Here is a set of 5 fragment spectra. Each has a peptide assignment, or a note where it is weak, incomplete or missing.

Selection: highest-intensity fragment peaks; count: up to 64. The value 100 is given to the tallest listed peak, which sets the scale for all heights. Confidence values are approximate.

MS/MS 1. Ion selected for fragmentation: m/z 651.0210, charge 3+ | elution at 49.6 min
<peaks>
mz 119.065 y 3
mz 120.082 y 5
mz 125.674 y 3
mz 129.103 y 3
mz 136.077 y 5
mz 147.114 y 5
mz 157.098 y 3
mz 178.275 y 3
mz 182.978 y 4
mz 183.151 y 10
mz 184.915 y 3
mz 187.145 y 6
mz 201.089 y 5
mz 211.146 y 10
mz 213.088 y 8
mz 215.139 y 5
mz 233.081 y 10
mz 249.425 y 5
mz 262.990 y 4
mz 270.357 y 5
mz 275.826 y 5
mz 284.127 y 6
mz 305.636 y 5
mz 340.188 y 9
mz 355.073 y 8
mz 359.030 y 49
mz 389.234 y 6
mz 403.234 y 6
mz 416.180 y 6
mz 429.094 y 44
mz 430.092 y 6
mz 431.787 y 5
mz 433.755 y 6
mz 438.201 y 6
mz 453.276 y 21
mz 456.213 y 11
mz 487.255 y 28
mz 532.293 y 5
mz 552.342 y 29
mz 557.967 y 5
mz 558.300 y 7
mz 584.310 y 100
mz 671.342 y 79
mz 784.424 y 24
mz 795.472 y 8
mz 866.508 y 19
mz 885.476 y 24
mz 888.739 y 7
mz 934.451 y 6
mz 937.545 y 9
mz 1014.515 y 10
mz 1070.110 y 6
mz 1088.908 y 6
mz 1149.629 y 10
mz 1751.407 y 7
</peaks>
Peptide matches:
* PLELVVSGAAETLSPPQN[Deamidated]K (moderate)
* PLELVVSGAAETLSPPQ[Deamidated]NK (very low)
The peaks do not settle the modification site.
Fragment matches (top candidate):
<peaks>
mz 119.065 y 3 label unknown
mz 120.082 y 5 label unknown
mz 125.674 y 3 label unknown
mz 129.103 y 3 label y1-H2O+
mz 136.077 y 5 label unknown
mz 147.114 y 5 label y1+
mz 157.098 y 3 label unknown
mz 178.275 y 3 label unknown
mz 182.978 y 4 label unknown
mz 183.151 y 10 label a2+
mz 184.915 y 3 label unknown
mz 187.145 y 6 label int(TL-CO)
mz 201.089 y 5 label int(AE)
mz 211.146 y 10 label b2+
mz 213.088 y 8 label unknown
mz 215.139 y 5 label int(TL)
mz 233.081 y 10 label unknown
mz 249.425 y 5 label unknown
mz 262.990 y 4 label unknown
mz 270.357 y 5 label unknown
mz 275.826 y 5 label unknown
mz 284.127 y 6 label unknown
mz 305.636 y 5 label unknown
mz 340.188 y 9 label b3+
mz 355.073 y 8 label unknown
mz 359.030 y 49 label unknown
mz 389.234 y 6 label unknown
mz 403.234 y 6 label unknown
mz 416.180 y 6 label unknown
mz 429.094 y 44 label unknown
mz 430.092 y 6 label unknown
mz 431.787 y 5 label unknown
mz 433.755 y 6 label unknown
mz 438.201 y 6 label int(PPQN[Deamidated])
mz 453.276 y 21 label b4+
mz 456.213 y 11 label unknown
mz 487.255 y 28 label y4+
mz 532.293 y 5 label unknown
mz 552.342 y 29 label b5+
mz 557.967 y 5 label unknown
mz 558.300 y 7 label unknown
mz 584.310 y 100 label y5+
mz 671.342 y 79 label y6+
mz 784.424 y 24 label y7+
mz 795.472 y 8 label b8+
mz 866.508 y 19 label b9+
mz 885.476 y 24 label y8+
mz 888.739 y 7 label unknown
mz 934.451 y 6 label unknown
mz 937.545 y 9 label b10+
mz 1014.515 y 10 label y9+
mz 1070.110 y 6 label unknown
mz 1088.908 y 6 label unknown
mz 1149.629 y 10 label b12-H2O+
mz 1751.407 y 7 label unknown
</peaks>

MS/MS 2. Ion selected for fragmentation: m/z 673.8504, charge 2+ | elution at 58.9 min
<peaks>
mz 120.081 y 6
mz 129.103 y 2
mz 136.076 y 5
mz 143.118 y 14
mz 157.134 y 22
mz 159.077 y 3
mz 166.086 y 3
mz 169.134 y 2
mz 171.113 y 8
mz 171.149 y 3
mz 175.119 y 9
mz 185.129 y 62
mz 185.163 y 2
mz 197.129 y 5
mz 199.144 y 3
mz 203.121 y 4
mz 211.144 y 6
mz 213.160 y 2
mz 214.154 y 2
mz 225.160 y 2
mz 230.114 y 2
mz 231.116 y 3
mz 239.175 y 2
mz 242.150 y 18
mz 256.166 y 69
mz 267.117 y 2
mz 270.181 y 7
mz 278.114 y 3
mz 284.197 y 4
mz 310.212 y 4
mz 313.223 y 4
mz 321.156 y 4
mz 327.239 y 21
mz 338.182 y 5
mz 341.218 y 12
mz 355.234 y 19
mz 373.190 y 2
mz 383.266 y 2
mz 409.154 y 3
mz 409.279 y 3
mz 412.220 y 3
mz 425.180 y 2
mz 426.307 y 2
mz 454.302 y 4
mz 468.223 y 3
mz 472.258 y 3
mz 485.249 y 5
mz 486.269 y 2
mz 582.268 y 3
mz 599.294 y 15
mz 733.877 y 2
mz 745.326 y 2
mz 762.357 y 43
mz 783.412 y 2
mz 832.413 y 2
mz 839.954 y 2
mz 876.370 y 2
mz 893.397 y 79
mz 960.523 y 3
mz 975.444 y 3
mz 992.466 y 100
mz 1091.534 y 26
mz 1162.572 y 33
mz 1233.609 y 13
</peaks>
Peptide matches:
* IAAVVMYNFYR (very high)
Fragment matches:
<peaks>
mz 120.081 y 6 label imm(F)
mz 129.103 y 2 label unknown
mz 136.076 y 5 label imm(Y)
mz 143.118 y 14 label int(AV-CO)
mz 157.134 y 22 label a2+
mz 159.077 y 3 label unknown
mz 166.086 y 3 label unknown
mz 169.134 y 2 label unknown
mz 171.113 y 8 label int(AV)
mz 171.149 y 3 label int(VV-CO)
mz 175.119 y 9 label y1+
mz 185.129 y 62 label b2+
mz 185.163 y 2 label unknown
mz 197.129 y 5 label unknown
mz 199.144 y 3 label int(VV)
mz 203.121 y 4 label int(VM-CO)
mz 211.144 y 6 label unknown
mz 213.160 y 2 label unknown
mz 214.154 y 2 label unknown
mz 225.160 y 2 label unknown
mz 230.114 y 2 label unknown
mz 231.116 y 3 label int(VM)
mz 239.175 y 2 label unknown
mz 242.150 y 18 label int(AAV)
mz 256.166 y 69 label b3+
mz 267.117 y 2 label unknown
mz 270.181 y 7 label int(AVV)
mz 278.114 y 3 label int(YN)
mz 284.197 y 4 label unknown
mz 310.212 y 4 label unknown
mz 313.223 y 4 label unknown
mz 321.156 y 4 label y2-NH3+
mz 327.239 y 21 label a4+
mz 338.182 y 5 label y2+
mz 341.218 y 12 label int(AAVV)
mz 355.234 y 19 label b4+
mz 373.190 y 2 label unknown
mz 383.266 y 2 label unknown
mz 409.154 y 3 label int(MYN)
mz 409.279 y 3 label unknown
mz 412.220 y 3 label unknown
mz 425.180 y 2 label int(YNF)
mz 426.307 y 2 label a5+
mz 454.302 y 4 label b5+
mz 468.223 y 3 label y3-NH3+
mz 472.258 y 3 label unknown
mz 485.249 y 5 label y3+
mz 486.269 y 2 label unknown
mz 582.268 y 3 label y4-NH3+
mz 599.294 y 15 label y4+
mz 733.877 y 2 label unknown
mz 745.326 y 2 label y5-NH3+
mz 762.357 y 43 label y5+
mz 783.412 y 2 label unknown
mz 832.413 y 2 label unknown
mz 839.954 y 2 label unknown
mz 876.370 y 2 label y6-NH3+
mz 893.397 y 79 label y6+
mz 960.523 y 3 label unknown
mz 975.444 y 3 label y7-NH3+
mz 992.466 y 100 label y7+
mz 1091.534 y 26 label y8+
mz 1162.572 y 33 label y9+
mz 1233.609 y 13 label y10+
</peaks>

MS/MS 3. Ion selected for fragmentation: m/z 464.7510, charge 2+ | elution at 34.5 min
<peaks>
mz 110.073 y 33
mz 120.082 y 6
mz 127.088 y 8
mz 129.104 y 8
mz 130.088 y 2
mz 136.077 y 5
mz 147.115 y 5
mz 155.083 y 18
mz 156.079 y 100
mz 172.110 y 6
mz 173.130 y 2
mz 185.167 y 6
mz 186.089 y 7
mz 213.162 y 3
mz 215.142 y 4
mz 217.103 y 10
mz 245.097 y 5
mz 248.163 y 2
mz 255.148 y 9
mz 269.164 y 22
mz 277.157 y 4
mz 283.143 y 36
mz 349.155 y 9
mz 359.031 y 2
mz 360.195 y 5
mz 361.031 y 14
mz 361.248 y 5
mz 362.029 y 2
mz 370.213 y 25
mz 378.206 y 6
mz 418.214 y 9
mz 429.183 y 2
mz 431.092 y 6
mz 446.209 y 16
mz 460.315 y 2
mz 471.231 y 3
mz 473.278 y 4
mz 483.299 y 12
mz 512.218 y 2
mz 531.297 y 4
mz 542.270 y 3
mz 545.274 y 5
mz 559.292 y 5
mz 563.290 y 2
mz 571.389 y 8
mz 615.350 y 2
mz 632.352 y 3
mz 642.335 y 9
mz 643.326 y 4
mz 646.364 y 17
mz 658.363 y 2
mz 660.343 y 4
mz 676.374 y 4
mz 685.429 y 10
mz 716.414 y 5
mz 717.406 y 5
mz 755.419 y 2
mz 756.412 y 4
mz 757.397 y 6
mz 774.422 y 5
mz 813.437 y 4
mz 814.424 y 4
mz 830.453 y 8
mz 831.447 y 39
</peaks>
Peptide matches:
* PGQYITLH (very high)
Fragment matches:
<peaks>
mz 110.073 y 33 label imm(H)
mz 120.082 y 6 label unknown
mz 127.088 y 8 label a2+
mz 129.104 y 8 label unknown
mz 130.088 y 2 label unknown
mz 136.077 y 5 label imm(Y)
mz 147.115 y 5 label unknown
mz 155.083 y 18 label b2+
mz 156.079 y 100 label y1+
mz 172.110 y 6 label unknown
mz 173.130 y 2 label unknown
mz 185.167 y 6 label unknown
mz 186.089 y 7 label int(GQ)
mz 213.162 y 3 label unknown
mz 215.142 y 4 label int(IT)
mz 217.103 y 10 label unknown
mz 245.097 y 5 label unknown
mz 248.163 y 2 label unknown
mz 255.148 y 9 label a3+
mz 269.164 y 22 label y2+
mz 277.157 y 4 label int(YI)
mz 283.143 y 36 label b3+
mz 349.155 y 9 label int(GQY)
mz 359.031 y 2 label unknown
mz 360.195 y 5 label int(YIT-H2O)
mz 361.031 y 14 label unknown
mz 361.248 y 5 label unknown
mz 362.029 y 2 label unknown
mz 370.213 y 25 label y3+
mz 378.206 y 6 label int(YIT)
mz 418.214 y 9 label a4+
mz 429.183 y 2 label b4-NH3+
mz 431.092 y 6 label unknown
mz 446.209 y 16 label b4+
mz 460.315 y 2 label unknown
mz 471.231 y 3 label unknown
mz 473.278 y 4 label unknown
mz 483.299 y 12 label y4+
mz 512.218 y 2 label unknown
mz 531.297 y 4 label a5+
mz 542.270 y 3 label b5-NH3+
mz 545.274 y 5 label unknown
mz 559.292 y 5 label b5+
mz 563.290 y 2 label unknown
mz 571.389 y 8 label unknown
mz 615.350 y 2 label unknown
mz 632.352 y 3 label unknown
mz 642.335 y 9 label b6-H2O+
mz 643.326 y 4 label unknown
mz 646.364 y 17 label y5+
mz 658.363 y 2 label unknown
mz 660.343 y 4 label b6+
mz 676.374 y 4 label unknown
mz 685.429 y 10 label unknown
mz 716.414 y 5 label unknown
mz 717.406 y 5 label unknown
mz 755.419 y 2 label b7-H2O+
mz 756.412 y 4 label y6-H2O+
mz 757.397 y 6 label y6-NH3+
mz 774.422 y 5 label y6+
mz 813.437 y 4 label y7-H2O+
mz 814.424 y 4 label y7-NH3+
mz 830.453 y 8 label unknown
mz 831.447 y 39 label y7+
</peaks>

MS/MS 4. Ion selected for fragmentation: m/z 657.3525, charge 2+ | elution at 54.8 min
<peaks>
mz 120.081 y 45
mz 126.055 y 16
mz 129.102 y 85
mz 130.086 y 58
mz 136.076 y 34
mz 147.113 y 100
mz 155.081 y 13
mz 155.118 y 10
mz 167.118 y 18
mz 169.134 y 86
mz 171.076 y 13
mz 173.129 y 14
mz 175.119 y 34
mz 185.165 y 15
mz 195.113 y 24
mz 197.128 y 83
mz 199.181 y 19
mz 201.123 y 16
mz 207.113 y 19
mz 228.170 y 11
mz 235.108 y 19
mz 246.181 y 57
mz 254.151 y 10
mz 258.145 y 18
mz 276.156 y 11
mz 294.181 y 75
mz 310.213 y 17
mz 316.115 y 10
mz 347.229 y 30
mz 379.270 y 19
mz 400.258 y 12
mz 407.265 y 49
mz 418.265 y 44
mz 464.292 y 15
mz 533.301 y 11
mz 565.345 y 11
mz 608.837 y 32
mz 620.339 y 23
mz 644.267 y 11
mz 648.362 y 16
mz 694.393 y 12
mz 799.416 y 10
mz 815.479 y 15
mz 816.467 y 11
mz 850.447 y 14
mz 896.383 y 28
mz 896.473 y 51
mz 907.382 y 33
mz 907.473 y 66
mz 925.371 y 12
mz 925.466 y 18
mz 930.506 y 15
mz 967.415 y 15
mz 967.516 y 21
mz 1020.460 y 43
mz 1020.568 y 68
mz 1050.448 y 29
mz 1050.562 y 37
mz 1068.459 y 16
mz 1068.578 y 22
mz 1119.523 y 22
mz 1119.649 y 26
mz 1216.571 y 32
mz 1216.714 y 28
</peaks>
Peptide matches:
* PPVLGTESDATVK (very high)
Fragment matches:
<peaks>
mz 120.081 y 45 label unknown
mz 126.055 y 16 label unknown
mz 129.102 y 85 label y1-H2O+
mz 130.086 y 58 label y1-NH3+
mz 136.076 y 34 label unknown
mz 147.113 y 100 label y1+
mz 155.081 y 13 label unknown
mz 155.118 y 10 label unknown
mz 167.118 y 18 label a2+
mz 169.134 y 86 label unknown
mz 171.076 y 13 label unknown
mz 173.129 y 14 label unknown
mz 175.119 y 34 label unknown
mz 185.165 y 15 label unknown
mz 195.113 y 24 label b2+
mz 197.128 y 83 label unknown
mz 199.181 y 19 label unknown
mz 201.123 y 16 label unknown
mz 207.113 y 19 label unknown
mz 228.170 y 11 label y2-H2O+
mz 235.108 y 19 label unknown
mz 246.181 y 57 label y2+
mz 254.151 y 10 label unknown
mz 258.145 y 18 label unknown
mz 276.156 y 11 label unknown
mz 294.181 y 75 label b3+
mz 310.213 y 17 label int(PVL)
mz 316.115 y 10 label unknown
mz 347.229 y 30 label y3+
mz 379.270 y 19 label a4+
mz 400.258 y 12 label y4-H2O+
mz 407.265 y 49 label b4+
mz 418.265 y 44 label y4+
mz 464.292 y 15 label unknown
mz 533.301 y 11 label unknown
mz 565.345 y 11 label unknown
mz 608.837 y 32 label unknown
mz 620.339 y 23 label unknown
mz 644.267 y 11 label unknown
mz 648.362 y 16 label unknown
mz 694.393 y 12 label unknown
mz 799.416 y 10 label unknown
mz 815.479 y 15 label unknown
mz 816.467 y 11 label unknown
mz 850.447 y 14 label unknown
mz 896.383 y 28 label unknown
mz 896.473 y 51 label unknown
mz 907.382 y 33 label unknown
mz 907.473 y 66 label unknown
mz 925.371 y 12 label unknown
mz 925.466 y 18 label unknown
mz 930.506 y 15 label unknown
mz 967.415 y 15 label unknown
mz 967.516 y 21 label unknown
mz 1020.460 y 43 label unknown
mz 1020.568 y 68 label unknown
mz 1050.448 y 29 label unknown
mz 1050.562 y 37 label unknown
mz 1068.459 y 16 label unknown
mz 1068.578 y 22 label unknown
mz 1119.523 y 22 label unknown
mz 1119.649 y 26 label unknown
mz 1216.571 y 32 label unknown
mz 1216.714 y 28 label unknown
</peaks>

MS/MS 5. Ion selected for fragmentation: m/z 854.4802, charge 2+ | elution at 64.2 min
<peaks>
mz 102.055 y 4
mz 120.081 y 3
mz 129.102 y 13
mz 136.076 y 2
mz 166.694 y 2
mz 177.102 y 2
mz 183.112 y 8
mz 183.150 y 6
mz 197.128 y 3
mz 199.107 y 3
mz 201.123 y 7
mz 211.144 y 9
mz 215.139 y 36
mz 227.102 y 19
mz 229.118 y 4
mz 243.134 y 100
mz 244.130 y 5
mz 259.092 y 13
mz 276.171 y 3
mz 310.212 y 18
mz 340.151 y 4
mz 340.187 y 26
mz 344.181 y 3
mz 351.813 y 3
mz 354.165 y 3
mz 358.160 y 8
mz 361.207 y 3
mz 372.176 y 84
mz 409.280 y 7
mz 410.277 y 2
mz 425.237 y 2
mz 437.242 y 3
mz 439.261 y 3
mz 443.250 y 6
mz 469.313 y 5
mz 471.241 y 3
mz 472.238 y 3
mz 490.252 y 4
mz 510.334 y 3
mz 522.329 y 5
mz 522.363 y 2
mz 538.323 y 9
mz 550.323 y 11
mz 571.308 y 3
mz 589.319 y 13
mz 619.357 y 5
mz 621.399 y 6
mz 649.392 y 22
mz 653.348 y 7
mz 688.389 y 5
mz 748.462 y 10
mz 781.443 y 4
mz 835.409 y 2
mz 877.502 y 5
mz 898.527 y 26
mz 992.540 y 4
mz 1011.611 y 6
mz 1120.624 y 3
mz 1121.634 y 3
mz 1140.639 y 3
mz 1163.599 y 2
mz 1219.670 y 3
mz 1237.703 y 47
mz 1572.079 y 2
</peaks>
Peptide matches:
* IEEVPELPLVVEDKV (very high)
Fragment matches:
<peaks>
mz 102.055 y 4 label imm(E)
mz 120.081 y 3 label unknown
mz 129.102 y 13 label unknown
mz 136.076 y 2 label unknown
mz 166.694 y 2 label unknown
mz 177.102 y 2 label unknown
mz 183.112 y 8 label unknown
mz 183.150 y 6 label int(LP-CO)
mz 197.128 y 3 label int(VP)
mz 199.107 y 3 label int(PE-CO)
mz 201.123 y 7 label int(EV-CO)
mz 211.144 y 9 label int(LP)
mz 215.139 y 36 label a2+
mz 227.102 y 19 label int(PE)
mz 229.118 y 4 label int(EV)
mz 243.134 y 100 label b2+
mz 244.130 y 5 label int(DK)
mz 259.092 y 13 label int(EE)
mz 276.171 y 3 label unknown
mz 310.212 y 18 label int(PLV)
mz 340.151 y 4 label int(EEV-H2O)
mz 340.187 y 26 label int(PEL)
mz 344.181 y 3 label a3+
mz 351.813 y 3 label unknown
mz 354.165 y 3 label b3-H2O+
mz 358.160 y 8 label int(EEV)
mz 361.207 y 3 label y3+
mz 372.176 y 84 label b3+
mz 409.280 y 7 label int(PLVV)
mz 410.277 y 2 label unknown
mz 425.237 y 2 label unknown
mz 437.242 y 3 label int(PELP)
mz 439.261 y 3 label unknown
mz 443.250 y 6 label a4+
mz 469.313 y 5 label unknown
mz 471.241 y 3 label b4+
mz 472.238 y 3 label y4-H2O+
mz 490.252 y 4 label y4+
mz 510.334 y 3 label unknown
mz 522.329 y 5 label unknown
mz 522.363 y 2 label unknown
mz 538.323 y 9 label int(PLVVE)
mz 550.323 y 11 label int(PELPL)
mz 571.308 y 3 label y5-H2O+
mz 589.319 y 13 label y5+
mz 619.357 y 5 label y11++
mz 621.399 y 6 label unknown
mz 649.392 y 22 label int(PELPLV)
mz 653.348 y 7 label int(PLVVED)
mz 688.389 y 5 label y6+
mz 748.462 y 10 label unknown
mz 781.443 y 4 label unknown
mz 835.409 y 2 label unknown
mz 877.502 y 5 label unknown
mz 898.527 y 26 label y8+
mz 992.540 y 4 label unknown
mz 1011.611 y 6 label y9+
mz 1120.624 y 3 label unknown
mz 1121.634 y 3 label unknown
mz 1140.639 y 3 label y10+
mz 1163.599 y 2 label unknown
mz 1219.670 y 3 label unknown
mz 1237.703 y 47 label y11+
mz 1572.079 y 2 label unknown
</peaks>

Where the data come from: The sample derives from Homo sapiens. The data were collected using HCD fragmentation.